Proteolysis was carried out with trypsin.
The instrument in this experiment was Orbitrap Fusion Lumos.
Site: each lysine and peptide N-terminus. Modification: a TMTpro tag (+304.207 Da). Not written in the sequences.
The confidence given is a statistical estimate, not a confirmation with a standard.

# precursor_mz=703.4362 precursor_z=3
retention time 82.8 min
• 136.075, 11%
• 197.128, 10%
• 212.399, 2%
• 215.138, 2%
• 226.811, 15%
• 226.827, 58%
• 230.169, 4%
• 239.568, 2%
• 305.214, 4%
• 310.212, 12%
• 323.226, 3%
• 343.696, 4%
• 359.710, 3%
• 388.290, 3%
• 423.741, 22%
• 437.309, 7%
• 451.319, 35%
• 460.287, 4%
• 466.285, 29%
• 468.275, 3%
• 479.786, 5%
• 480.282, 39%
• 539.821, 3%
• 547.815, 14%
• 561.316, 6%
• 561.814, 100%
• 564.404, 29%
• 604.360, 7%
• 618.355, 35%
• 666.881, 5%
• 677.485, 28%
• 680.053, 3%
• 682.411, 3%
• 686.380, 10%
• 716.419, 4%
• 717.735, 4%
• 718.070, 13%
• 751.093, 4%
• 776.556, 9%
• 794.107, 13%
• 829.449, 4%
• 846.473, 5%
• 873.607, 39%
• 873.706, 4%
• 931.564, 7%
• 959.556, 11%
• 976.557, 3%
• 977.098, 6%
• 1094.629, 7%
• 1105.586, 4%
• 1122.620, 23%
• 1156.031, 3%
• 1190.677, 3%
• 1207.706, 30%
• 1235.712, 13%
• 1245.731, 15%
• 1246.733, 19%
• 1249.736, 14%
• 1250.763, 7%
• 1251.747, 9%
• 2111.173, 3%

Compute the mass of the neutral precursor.
The calculation (m/z − 1.00728) × 3 returns 2107.287 Da.

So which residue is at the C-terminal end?
Lysine, symbol K.

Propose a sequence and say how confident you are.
{"RGAEQIYIPVLIK": "90%"}

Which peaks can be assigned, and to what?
{"imm Y": 136.075, "internal PV": 197.128, "intact tag": 305.214, "internal IPV": 310.212, "b4 2+": 359.710, "b5 2+": 423.741, "y5 2+": 437.309, "y1": 451.319, "b6 2+": 480.282, "b7 2+": 561.814, "y2": 564.404, "b8 2+": 618.355, "b9 2+": 666.881, "y3": 677.485, "b10 2+": 716.419, "y4": 776.556, "b5-NH3": 829.449, "b5": 846.473, "y5": 873.607, "a6": 931.564, "b6": 959.556, "a7": 1094.629, "b7-NH3": 1105.586, "b7": 1122.620, "a8": 1207.706, "b8": 1235.712}